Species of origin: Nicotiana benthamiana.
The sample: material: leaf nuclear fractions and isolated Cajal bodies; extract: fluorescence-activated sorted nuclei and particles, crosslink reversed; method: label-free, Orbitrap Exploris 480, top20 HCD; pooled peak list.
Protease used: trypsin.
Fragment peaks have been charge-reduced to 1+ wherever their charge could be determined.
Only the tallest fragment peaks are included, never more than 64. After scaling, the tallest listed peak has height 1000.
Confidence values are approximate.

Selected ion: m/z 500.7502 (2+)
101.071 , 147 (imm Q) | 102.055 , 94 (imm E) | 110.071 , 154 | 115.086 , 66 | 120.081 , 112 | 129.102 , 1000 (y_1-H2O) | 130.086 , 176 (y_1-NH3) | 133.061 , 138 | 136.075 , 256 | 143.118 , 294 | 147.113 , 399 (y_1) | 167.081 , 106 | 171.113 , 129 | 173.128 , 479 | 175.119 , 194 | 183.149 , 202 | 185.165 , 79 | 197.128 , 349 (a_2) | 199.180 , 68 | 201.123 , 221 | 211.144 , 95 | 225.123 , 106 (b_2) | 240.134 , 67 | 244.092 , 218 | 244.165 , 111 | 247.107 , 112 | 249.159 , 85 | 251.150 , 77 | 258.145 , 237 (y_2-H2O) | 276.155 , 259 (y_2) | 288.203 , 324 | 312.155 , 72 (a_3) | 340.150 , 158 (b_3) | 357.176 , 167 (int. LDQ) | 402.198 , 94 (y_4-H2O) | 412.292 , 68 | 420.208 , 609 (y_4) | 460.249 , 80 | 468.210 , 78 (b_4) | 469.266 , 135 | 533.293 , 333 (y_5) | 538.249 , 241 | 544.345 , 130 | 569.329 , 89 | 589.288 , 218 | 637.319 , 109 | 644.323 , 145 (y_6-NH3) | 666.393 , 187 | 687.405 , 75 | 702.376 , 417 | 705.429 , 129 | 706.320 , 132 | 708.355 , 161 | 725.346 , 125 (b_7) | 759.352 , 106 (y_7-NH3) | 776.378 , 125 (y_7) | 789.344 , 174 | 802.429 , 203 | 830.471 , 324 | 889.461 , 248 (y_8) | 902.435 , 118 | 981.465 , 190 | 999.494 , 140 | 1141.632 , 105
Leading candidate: (-17.03)-QLDQIGSEK
Estimated probability: 0.50
Runners-up: (-17.03)-QIDQIGSEK (0.50)
Neutral mass: 999.486 Da